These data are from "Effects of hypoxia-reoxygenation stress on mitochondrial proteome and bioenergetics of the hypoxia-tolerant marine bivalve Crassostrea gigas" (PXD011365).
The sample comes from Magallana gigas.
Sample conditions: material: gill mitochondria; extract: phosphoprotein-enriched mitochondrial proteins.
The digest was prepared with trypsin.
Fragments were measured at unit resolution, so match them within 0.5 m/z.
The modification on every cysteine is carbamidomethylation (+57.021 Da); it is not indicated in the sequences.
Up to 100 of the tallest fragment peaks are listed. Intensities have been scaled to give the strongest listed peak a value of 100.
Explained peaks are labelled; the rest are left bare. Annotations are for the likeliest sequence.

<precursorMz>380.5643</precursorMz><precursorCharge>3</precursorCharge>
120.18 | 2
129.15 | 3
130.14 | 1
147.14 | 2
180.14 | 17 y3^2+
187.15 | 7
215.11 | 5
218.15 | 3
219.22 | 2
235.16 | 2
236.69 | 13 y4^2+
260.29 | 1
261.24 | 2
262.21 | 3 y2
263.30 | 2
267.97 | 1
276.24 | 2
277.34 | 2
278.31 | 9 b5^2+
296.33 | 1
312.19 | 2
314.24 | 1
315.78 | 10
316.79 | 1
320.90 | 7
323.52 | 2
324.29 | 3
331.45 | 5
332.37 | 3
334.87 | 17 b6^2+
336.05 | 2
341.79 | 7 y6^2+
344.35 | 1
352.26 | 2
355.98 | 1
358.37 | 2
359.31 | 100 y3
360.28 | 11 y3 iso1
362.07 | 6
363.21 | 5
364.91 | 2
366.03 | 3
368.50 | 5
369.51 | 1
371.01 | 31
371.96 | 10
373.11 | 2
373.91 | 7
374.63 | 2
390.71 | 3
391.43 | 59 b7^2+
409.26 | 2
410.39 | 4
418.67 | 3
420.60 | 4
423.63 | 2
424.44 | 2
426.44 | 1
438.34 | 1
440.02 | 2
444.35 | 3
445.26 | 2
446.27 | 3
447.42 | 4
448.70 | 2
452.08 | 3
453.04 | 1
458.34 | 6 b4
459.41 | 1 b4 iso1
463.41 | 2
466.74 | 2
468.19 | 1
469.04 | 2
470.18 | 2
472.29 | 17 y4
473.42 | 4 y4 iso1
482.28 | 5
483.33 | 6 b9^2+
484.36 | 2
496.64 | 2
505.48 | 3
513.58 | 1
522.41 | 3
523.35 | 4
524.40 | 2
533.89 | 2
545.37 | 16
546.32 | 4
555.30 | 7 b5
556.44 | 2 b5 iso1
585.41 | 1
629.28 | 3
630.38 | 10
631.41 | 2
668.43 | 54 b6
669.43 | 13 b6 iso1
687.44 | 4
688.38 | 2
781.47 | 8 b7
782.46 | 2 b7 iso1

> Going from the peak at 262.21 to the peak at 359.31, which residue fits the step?
Gap 97.10: proline (P), residue mass 97.05.

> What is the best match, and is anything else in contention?
KESIPIIPSR [almost certain]

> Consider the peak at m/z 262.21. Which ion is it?
Identity of m/z 262.21: y2 - the last 2 residues (SR), charge 1+.

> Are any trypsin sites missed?
No cut occurred after K1, so the count is 1.